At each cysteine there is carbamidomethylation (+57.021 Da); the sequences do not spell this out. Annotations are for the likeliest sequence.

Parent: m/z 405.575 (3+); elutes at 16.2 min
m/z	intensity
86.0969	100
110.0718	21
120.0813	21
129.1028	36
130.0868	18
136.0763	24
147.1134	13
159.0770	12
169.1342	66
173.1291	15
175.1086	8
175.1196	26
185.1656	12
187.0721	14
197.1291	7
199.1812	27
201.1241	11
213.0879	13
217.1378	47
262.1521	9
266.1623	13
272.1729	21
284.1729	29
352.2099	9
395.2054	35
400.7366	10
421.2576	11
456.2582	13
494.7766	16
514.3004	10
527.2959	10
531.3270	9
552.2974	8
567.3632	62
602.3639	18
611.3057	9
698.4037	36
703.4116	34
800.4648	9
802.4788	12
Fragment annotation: 86.10: immonium L/I, 175.12: y1, 199.18: a2, 352.21: y6++, 494.78: y9++, 514.30: y4-NH3, 531.33: y4, 602.36: y5, 703.41: y6, 802.48: y7
Suggested sequence: IIGEVTAEKVR (99%)
Mods: none; Molecular formula: C53H95N15O17; Calculated mass: 1213.7030 Da; Share of listed intensity explained: 30%; Bond coverage: 6 of 10; Measured neutral mass: 1213.703 Da

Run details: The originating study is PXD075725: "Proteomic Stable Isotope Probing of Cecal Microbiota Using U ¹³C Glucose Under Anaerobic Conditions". Experimental condition: organism: mouse cecal microbiota; treatment: 100% U-13C glucose labelling; medium: deoxygenated M9 medium with 0.3 g/L sodium thioglycolate; setting: anaerobic incubation. Protease used: trypsin. Peptides were fragmented with HCD and the spectra were recorded on Orbitrap Fusion Lumos.